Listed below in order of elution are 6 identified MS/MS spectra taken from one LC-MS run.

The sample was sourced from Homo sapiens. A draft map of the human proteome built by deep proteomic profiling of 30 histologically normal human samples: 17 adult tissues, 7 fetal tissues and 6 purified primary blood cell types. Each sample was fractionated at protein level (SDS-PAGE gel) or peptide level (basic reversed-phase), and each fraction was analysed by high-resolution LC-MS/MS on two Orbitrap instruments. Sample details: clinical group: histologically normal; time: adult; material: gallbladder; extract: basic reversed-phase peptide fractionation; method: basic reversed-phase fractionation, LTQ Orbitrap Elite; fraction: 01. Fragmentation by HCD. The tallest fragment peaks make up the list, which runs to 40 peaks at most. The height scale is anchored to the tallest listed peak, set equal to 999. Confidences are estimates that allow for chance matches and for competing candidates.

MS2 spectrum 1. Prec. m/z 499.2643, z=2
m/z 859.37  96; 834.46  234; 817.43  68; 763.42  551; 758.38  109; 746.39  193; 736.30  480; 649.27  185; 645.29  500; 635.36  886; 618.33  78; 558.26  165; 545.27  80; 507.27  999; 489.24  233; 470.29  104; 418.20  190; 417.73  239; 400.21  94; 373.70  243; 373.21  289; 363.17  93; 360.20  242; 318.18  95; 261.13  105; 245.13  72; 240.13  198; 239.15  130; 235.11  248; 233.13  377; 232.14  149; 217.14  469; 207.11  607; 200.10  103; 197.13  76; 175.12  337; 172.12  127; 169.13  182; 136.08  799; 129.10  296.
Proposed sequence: YAQKFQGR, probability 99%
Elemental formula: C45H68N14O12; Precursor mass error: -0.1 ppm; Order not fixed by the main ion series: none
Fragment annotation: 175.12 -> y1+, 232.14 -> y2+, 360.20 -> y3+, 507.27 -> y4+, 635.36 -> y5+, 318.18 -> y5++, 763.42 -> y6+, 834.46 -> y7+, 417.73 -> y7++, 235.11 -> b2+, 363.17 -> b3+, 618.33 -> y5-NH3+, 746.39 -> y6-NH3+, 373.70 -> y6-NH3++, 817.43 -> y7-NH3+, 207.11 -> a2+, 200.10 -> AQ internal, 136.08 -> imm(Y)

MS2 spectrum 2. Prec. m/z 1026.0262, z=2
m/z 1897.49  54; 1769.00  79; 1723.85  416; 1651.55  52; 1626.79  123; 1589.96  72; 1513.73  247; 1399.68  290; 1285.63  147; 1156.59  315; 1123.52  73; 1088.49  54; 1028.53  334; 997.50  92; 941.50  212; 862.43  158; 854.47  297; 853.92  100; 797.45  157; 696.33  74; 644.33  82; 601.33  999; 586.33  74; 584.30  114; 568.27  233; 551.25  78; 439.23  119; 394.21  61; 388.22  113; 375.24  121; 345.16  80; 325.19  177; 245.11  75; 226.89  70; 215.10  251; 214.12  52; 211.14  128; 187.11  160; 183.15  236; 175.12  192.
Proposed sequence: N(deam)VIPLNNEQSSGPVPETVR, probability 95%
Elemental formula: C87H143N25O32; Precursor mass error: +2.3 ppm; Protein: Pregnancy zone protein (PZP, P20742); Order not fixed by the main ion series: N1-V2, P13-V14, P15-E16, T17-V18
Fragment annotation: 175.12 -> y1+, 375.24 -> y3+, 601.33 -> y5+, 797.45 -> y7+, 854.47 -> y8+, 941.50 -> y9+, 1028.53 -> y10+, 1156.59 -> y11+, 1285.63 -> y12+, 1399.68 -> y13+, 1513.73 -> y14+, 1626.79 -> y15+, 1723.85 -> y16+, 862.43 -> y16++, 215.10 -> b2+, 584.30 -> y5-NH3+, 853.92 -> y16-NH3++, 187.11 -> a2+, 183.15 -> IP-CO internal, 211.14 -> IP internal, 325.19 -> PLN internal, 439.23 -> PLNN internal, 568.27 -> PLNNE internal, 696.33 -> PLNNEQ internal

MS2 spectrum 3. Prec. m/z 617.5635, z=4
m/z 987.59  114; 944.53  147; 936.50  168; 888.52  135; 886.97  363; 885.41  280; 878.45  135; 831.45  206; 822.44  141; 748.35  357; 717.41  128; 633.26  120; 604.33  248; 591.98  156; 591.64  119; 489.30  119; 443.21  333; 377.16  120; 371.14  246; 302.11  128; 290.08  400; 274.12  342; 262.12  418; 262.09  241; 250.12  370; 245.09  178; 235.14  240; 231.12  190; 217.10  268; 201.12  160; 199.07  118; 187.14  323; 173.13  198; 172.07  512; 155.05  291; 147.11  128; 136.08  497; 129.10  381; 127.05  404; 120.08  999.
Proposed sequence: GNFNYVEFTRILKHGAKDKDD, probability 90%
Elemental formula: C110H167N31O34; Precursor mass error: -1.7 ppm; Protein: Myosin regulatory light polypeptide 9 (MYL9, P24844); Order not fixed by the main ion series: G1-N2, F3-Y5, F8-K13, G15-D18, K19-D21
Fragment annotation: 377.16 -> y3+, 748.35 -> y7+, 250.12 -> y7+++, 885.41 -> y8+, 443.21 -> y8++, 822.44 -> y14++, 886.97 -> y15++, 591.64 -> y15+++, 936.50 -> y16++, 172.07 -> b2+, 878.45 -> y15-NH3++, 155.05 -> b2-NH3+, 302.11 -> b3-NH3+, 262.12 -> NF internal, 120.08 -> imm(F), 136.08 -> imm(Y), 591.98 -> y15+++ 13C

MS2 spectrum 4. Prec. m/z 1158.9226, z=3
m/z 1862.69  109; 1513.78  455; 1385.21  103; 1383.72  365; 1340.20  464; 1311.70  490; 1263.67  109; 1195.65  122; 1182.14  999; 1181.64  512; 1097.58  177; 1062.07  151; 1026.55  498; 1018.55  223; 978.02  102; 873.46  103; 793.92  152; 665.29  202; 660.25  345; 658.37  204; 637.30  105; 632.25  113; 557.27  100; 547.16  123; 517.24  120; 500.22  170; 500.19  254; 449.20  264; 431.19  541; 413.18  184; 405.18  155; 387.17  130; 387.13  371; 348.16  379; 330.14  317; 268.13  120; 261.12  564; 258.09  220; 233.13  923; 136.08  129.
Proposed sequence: PYSTPYSGPYPAAAPPLSAPNYPTISRPLIC(cam)R, probability 90%
Elemental formula: C160H240N40O45S; Precursor mass error: +0.5 ppm; Protein: Fibulin-5 (FBLN5, Q9UBX5); Order not fixed by the main ion series: P1-Y2, P5-Y6, P9-Y10, P11-A12, P16-A19, P20-R27, P28-R32
Fragment annotation: 658.37 -> y5+, 793.92 -> y13++, 978.02 -> y17++, 1026.55 -> y18++, 1062.07 -> y19++, 1097.58 -> y20++, 1181.64 -> y22++, 1311.70 -> y24++, 1340.20 -> y25++, 1383.72 -> y26++, 1513.78 -> y28++, 261.12 -> b2+, 348.16 -> b3+, 449.20 -> b4+, 1195.65 -> y10-NH3+, 330.14 -> b3-H2O+, 431.19 -> b4-H2O+, 233.13 -> a2+, 405.18 -> PYSG internal, 665.29 -> PYSGPY internal, 136.08 -> imm(Y), 1182.14 -> y22++ 13C

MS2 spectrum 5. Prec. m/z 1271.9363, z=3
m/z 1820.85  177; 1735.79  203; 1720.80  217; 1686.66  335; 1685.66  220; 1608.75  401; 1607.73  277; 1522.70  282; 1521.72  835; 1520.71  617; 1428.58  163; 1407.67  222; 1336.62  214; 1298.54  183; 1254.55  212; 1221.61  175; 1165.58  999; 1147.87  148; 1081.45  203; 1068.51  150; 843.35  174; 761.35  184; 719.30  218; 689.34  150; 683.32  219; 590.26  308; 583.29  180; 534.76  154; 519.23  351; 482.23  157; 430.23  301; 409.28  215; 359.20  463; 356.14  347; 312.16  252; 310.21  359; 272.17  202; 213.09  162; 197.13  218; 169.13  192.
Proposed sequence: GHSLSPEENEFAEEEPVLVLSPEEPGPGPAAVSC(cam)PR, probability 90%
Elemental formula: C165H253N43O59S; Precursor mass error: +0.8 ppm; Protein: Podocan (PODN, Q7Z5L7); Order not fixed by the main ion series: G1-S5, P6-A12, P16-V19, P22-E24, G26-A30, A31-V32, S33-C34, P35-R36
Fragment annotation: 272.17 -> y2+, 519.23 -> y4+, 689.34 -> y6+, 1068.51 -> y11+, 534.76 -> y11++, 1165.58 -> y12+, 583.29 -> y12++, 1520.71 -> y15+, 1607.73 -> y16+, 1720.80 -> y17+, 482.23 -> b5+, 1298.54 -> b12+, 1685.66 -> b15+, 843.35 -> b15++, 310.21 -> PVL internal, 356.14 -> PEE internal, 409.28 -> PVLV internal, 1521.72 -> y15+ 13C, 1686.66 -> b15+ 13C

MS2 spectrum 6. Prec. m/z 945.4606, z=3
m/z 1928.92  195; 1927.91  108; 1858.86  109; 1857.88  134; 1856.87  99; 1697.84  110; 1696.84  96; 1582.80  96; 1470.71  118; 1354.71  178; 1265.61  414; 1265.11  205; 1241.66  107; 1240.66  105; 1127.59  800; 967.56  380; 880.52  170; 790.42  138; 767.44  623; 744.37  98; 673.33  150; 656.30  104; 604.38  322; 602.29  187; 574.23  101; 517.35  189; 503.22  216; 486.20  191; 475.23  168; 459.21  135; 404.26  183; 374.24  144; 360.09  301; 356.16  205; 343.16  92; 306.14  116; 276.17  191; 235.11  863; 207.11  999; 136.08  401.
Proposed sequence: AYAPSGNFVAC(cam)GGLDNIC(cam)SIYSLKTR, probability 99%
Elemental formula: C123H192N34O39S2; Precursor mass error: +2.6 ppm; Protein: Guanine nucleotide-binding protein G(I)/G(S)/G(T) subunit beta-2 (GNB2, P62879); Order not fixed by the main ion series: A1-Y2, P4-D15, N16-I17, T25-R26
Fragment annotation: 276.17 -> y2+, 404.26 -> y3+, 517.35 -> y4+, 604.38 -> y5+, 767.44 -> y6+, 880.52 -> y7+, 967.56 -> y8+, 1127.59 -> y9+, 1354.71 -> y11+, 1265.11 -> y23++, 235.11 -> b2+, 306.14 -> b3+, 207.11 -> a2+, 343.16 -> LDN internal, 356.16 -> PSGN internal, 503.22 -> PSGNF internal, 602.29 -> PSGNFV internal, 136.08 -> imm(Y), 1265.61 -> y23++ 13C